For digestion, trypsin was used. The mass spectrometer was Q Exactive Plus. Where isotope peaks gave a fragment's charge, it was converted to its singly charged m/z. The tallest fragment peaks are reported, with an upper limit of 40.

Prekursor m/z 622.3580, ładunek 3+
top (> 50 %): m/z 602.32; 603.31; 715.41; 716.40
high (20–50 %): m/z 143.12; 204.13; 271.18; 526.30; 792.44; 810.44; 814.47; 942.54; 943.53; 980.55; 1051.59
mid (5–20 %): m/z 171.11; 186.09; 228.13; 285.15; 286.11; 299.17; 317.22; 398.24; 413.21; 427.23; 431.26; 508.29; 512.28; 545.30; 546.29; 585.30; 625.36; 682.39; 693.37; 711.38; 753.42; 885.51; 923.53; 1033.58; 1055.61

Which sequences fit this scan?
GAGIGAVAGGVIGAVLGNNLGK [99%]

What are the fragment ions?
204.13 y2 +GK, 317.22 y3 +L, 431.26 y4 +N, 545.30 y5 +N, 602.32 y6 +G, 715.41 y7 +L, 814.47 y8 +V, 885.51 y9 +A, 942.54 y10 +G, 1055.61 y11 +I, 186.09 b3 +GAG, 299.17 b4 +I, 427.23 b6 +GA, 526.30 b7 +V, 711.38 b10 +AGG, 810.44 b11 +V, 923.53 b12 +I, 980.55 b13 +G, 1051.59 b14 +A, 585.30 y6-NH3, 508.29 b7-H2O, 693.37 b10-H2O, 792.44 b11-H2O, 1033.58 b14-H2O, 271.18 a4, 143.12 int. GI-CO, 171.11 int. GI, 228.13 int. NL, 285.15 int. LGN, 286.11 int. GNN

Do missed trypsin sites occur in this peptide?
There are none.

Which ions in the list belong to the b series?
b3, b4, b6, b7, b10, b11, b12, b13 and b14.

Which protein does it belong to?
OmpA/MotB domain protein (Fjoh_0258, A5FNC8), residues 34 to 55.